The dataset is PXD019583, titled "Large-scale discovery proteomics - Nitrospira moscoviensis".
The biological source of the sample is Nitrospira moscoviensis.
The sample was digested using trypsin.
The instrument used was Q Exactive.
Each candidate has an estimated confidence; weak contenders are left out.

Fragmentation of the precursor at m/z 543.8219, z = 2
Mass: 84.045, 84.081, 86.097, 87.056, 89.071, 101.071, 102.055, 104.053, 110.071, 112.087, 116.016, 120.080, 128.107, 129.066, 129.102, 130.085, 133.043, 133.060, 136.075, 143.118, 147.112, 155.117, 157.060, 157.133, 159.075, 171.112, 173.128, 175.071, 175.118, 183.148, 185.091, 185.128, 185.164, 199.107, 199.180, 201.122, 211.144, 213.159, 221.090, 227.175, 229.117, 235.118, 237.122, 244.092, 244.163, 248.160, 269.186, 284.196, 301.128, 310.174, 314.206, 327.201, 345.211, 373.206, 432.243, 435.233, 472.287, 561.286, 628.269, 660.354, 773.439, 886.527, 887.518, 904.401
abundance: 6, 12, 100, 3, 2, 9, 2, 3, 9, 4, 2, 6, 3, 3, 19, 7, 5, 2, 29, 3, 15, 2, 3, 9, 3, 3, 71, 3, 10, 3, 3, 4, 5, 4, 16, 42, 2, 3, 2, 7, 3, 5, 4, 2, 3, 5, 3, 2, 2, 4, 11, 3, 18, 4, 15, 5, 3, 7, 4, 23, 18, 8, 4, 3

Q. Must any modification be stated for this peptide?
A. No, nothing to report.

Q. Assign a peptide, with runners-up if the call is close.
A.
1) SLIIVESPTK (prob. 0.99)

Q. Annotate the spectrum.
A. imm. E-H2O 84.045 | imm. K-NH3 84.081 | imm. L/I 86.097 | imm. E 102.055 | y1-H2O 129.102 | y1-NH3 130.085 | y1 147.112 | int PT-CO 171.112 | a2 173.128 | int SP 185.091 | int IV-CO 185.164 | int PT 199.107 | int LI-CO 199.180 | b2 201.122 | int IV 213.159 | int LI 227.175 | int VE 229.117 | y2 248.160 | b3 314.206 | y3-H2O 327.201 | y3 345.211 | y4 432.243 | y5 561.286 | y6 660.354 | y7 773.439 | y8 886.527